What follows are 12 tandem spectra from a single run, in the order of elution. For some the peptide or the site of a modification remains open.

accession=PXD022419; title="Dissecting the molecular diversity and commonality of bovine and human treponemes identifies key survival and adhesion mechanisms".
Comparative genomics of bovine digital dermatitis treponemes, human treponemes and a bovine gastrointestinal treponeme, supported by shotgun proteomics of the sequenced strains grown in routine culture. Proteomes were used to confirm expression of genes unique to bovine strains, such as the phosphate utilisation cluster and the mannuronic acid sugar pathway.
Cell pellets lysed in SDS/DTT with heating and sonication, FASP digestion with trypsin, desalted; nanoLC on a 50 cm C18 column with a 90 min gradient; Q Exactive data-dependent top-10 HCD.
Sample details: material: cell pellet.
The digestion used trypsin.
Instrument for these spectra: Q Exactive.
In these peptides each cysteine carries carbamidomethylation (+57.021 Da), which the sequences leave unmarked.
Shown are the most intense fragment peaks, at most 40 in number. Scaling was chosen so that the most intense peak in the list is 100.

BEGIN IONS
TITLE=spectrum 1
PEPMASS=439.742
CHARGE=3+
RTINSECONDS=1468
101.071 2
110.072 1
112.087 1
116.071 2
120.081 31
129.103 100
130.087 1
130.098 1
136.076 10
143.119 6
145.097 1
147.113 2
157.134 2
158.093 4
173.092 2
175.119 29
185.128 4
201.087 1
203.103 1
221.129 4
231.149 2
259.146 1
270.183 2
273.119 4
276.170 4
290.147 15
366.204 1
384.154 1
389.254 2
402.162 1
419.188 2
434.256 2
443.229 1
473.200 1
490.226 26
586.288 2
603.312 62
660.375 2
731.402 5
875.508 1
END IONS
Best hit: no peptide assigned
Part of the spectrum fits: FKLAEDR (2+, m/z 439.74): y1 175.119, b2 276.170, y2 290.147, b3 389.254, y3 419.188, y4 490.226, y5 603.312, y6 731.402

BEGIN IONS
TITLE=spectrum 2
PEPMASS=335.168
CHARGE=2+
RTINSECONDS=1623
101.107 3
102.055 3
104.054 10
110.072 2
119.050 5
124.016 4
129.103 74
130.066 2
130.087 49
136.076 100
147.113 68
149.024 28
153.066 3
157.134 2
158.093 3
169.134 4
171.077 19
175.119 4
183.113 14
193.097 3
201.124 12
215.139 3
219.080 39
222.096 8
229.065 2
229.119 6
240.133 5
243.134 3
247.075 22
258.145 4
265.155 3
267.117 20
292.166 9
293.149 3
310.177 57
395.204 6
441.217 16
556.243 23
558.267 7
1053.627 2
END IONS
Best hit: no peptide assigned

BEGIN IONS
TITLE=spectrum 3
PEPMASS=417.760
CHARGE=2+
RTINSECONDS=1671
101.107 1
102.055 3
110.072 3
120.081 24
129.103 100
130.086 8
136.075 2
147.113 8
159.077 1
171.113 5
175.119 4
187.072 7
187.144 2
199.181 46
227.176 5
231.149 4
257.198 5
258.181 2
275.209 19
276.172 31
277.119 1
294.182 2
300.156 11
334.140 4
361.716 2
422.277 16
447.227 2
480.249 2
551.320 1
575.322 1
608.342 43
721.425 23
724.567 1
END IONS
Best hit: LLGEFKK
Confidence: 0.98
Peak identities:
| m/z | ion |
|---|---|
| 147.113 | y1 |
| 275.209 | y2 |
| 422.277 | y3 |
| 551.320 | y4 |
| 608.342 | y5 |
| 721.425 | y6 |
| 227.176 | b2 |
| 129.103 | y1-H2O |
| 130.086 | y1-NH3 |
| 257.198 | y2-H2O |
| 258.181 | y2-NH3 |
| 199.181 | a2 |
| 159.077 | internal-GE-CO |
| 171.113 | internal-LG |
| 187.072 | internal-GE |
| 276.172 | internal-FK |
| 277.119 | internal-EF |
| 300.156 | internal-LGE |
| 334.140 | internal-GEF |
| 447.227 | internal-LGEF |
| 101.107 | Imm-K |
| 102.055 | Imm-E |
| 120.081 | Imm-F |

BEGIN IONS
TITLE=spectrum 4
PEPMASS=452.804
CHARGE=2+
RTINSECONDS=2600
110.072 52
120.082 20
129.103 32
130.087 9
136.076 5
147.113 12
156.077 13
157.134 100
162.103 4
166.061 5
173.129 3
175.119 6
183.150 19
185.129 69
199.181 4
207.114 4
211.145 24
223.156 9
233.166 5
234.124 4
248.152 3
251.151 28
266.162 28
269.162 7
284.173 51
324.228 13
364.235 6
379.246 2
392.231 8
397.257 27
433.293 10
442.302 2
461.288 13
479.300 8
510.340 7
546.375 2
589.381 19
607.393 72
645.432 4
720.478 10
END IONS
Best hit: ALLPILHK
Confidence: 0.98
Peak identities:
| m/z | ion |
|---|---|
| 147.113 | y1 |
| 284.173 | y2 |
| 397.257 | y3 |
| 510.340 | y4 |
| 607.393 | y5 |
| 720.478 | y6 |
| 185.129 | b2 |
| 129.103 | y1-H2O |
| 130.087 | y1-NH3 |
| 266.162 | y2-H2O |
| 379.246 | y3-H2O |
| 157.134 | a2 |
| 183.150 | internal-LP-CO |
| 211.145 | internal-LP |
| 223.156 | internal-LH-CO |
| 251.151 | internal-LH |
| 324.228 | internal-LLP |
| 364.235 | internal-ILH |
| 461.288 | internal-PILH |
| 110.072 | Imm-H |

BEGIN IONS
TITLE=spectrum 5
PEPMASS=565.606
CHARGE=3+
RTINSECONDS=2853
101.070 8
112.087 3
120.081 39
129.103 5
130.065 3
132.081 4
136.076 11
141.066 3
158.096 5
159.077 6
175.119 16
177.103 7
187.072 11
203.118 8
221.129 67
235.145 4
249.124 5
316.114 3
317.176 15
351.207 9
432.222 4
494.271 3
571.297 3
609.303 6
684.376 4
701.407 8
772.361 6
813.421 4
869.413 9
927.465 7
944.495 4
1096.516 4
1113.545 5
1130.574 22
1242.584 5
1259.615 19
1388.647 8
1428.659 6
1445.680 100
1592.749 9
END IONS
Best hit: no peptide assigned
Part of the spectrum fits: TFGEEWNELRQER (3+, m/z 565.27): y1 175.119, b2 249.124, y3 432.222, y5 701.407, y7 944.495, y8 1130.574, y9 1259.615, y10 1388.647, y11 1445.680, y12 1592.749

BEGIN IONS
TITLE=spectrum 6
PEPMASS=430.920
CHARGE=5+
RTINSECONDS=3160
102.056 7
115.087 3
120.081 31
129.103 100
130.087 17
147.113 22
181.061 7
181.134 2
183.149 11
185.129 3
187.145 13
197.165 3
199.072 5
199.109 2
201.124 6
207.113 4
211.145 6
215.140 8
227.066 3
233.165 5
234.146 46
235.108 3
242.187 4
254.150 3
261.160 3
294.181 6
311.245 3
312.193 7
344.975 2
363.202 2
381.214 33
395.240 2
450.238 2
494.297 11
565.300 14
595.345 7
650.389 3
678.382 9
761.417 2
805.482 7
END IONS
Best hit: no confident match

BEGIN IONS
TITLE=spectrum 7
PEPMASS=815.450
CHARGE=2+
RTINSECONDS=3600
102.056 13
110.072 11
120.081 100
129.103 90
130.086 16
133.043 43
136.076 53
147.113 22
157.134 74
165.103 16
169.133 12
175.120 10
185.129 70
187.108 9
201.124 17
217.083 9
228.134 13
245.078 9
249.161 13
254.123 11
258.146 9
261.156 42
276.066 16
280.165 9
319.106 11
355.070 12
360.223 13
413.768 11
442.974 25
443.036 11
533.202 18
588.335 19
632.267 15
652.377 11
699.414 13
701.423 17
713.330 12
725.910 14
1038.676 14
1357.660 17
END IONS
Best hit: ALIDCSAVVIVEVNK
Confidence: 0.90
Peak identities:
| m/z | ion |
|---|---|
| 147.113 | y1 |
| 261.156 | y2 |
| 360.223 | y3 |
| 588.335 | y5 |
| 701.423 | y6 |
| 185.129 | b2 |
| 129.103 | y1-H2O |
| 130.086 | y1-NH3 |
| 713.330 | b7-H2O |
| 157.134 | a2 |
| 258.146 | internal-SAV |
| 319.106 | internal-CSA |
| 102.056 | Imm-E |
| 133.043 | Imm-C(cam) |

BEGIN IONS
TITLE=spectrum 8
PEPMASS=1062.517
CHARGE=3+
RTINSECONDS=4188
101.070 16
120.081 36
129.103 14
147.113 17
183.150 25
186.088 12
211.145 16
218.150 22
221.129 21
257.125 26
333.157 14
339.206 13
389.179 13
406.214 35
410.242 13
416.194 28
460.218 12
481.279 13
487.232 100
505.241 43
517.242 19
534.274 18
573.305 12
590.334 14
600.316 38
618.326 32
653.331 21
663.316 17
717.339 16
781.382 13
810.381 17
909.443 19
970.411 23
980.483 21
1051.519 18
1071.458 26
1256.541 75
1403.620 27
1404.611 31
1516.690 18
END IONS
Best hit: not identified
Part of the spectrum fits: TFGGAAIPIAGAAGDQQAALFGQTCFEQGMAK (3+, m/z 1062.18): y1 147.113, y2 218.150, y4 406.214, b6 505.241, y5 534.274, b7 618.326, y6 663.316, y7 810.381, y8 970.411, y9 1071.458, y11 1256.541, y13 1516.690

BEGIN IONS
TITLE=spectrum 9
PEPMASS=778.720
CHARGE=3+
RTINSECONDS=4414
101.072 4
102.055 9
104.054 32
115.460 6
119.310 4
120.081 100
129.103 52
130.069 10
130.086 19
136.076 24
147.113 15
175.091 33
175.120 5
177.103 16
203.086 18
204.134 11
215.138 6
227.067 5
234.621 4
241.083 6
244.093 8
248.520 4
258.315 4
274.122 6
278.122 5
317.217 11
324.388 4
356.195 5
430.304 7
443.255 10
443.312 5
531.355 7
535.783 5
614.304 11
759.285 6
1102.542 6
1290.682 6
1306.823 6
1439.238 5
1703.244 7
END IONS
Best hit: MAAENEISAKFDSDFFTLLGK
Confidence: 0.90
Peak identities:
| m/z | ion |
|---|---|
| 147.113 | y1 |
| 204.134 | y2 |
| 317.217 | y3 |
| 430.304 | y4 |
| 531.355 | y5 |
| 203.086 | b2 |
| 274.122 | b3 |
| 129.103 | y1-H2O |
| 130.086 | y1-NH3 |
| 175.091 | a2 |
| 215.138 | internal-TL |
| 244.093 | internal-EN |
| 102.055 | Imm-E |
| 104.054 | Imm-M |
| 120.081 | Imm-F |

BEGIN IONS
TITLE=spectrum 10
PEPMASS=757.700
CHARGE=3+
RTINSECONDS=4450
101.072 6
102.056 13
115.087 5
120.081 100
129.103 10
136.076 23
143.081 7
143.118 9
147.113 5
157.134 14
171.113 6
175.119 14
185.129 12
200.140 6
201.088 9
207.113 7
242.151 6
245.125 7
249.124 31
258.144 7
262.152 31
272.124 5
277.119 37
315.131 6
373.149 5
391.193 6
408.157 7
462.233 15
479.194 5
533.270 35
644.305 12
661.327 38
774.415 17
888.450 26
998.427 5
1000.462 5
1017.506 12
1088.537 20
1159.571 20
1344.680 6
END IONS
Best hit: unassigned
Part of the spectrum fits: FEMAYNGIAIAAENLQAAESR (3+, m/z 757.04): y1 175.119, y2 262.152, b2 277.119, y3 391.193, b3 408.157, y4 462.233, b4 479.194, y5 533.270, y6 661.327, y7 774.415, y8 888.450, y10 1088.537, y11 1159.571

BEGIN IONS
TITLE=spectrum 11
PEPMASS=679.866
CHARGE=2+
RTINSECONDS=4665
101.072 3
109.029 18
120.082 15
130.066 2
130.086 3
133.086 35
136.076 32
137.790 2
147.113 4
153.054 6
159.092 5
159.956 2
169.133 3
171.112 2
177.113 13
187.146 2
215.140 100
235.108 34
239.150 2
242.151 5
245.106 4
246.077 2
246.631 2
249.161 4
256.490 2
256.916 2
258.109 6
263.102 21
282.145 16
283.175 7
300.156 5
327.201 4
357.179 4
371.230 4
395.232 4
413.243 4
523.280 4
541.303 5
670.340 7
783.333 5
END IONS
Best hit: unidentified

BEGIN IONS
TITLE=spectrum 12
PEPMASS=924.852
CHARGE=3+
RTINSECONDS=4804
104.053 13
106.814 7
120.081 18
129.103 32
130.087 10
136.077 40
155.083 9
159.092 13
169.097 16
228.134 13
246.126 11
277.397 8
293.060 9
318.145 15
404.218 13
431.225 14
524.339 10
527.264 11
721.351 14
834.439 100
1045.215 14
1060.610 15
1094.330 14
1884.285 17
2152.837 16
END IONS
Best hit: KIGLIAGQEYPAMLNIILPGYLEGAK
Confidence: 0.60
Peak identities:
| m/z | ion |
|---|---|
| 404.218 | y4 |
| 834.439 | y8 |
| 1060.610 | y10 |
| 129.103 | y1-H2O |
| 130.087 | y1-NH3 |
| 155.083 | internal-PG |
| 169.097 | internal-PA |
| 228.134 | internal-LN |
| 318.145 | internal-PGY |
| 527.264 | internal-PAMLN |
| 104.053 | Imm-M |
| 136.077 | Imm-Y |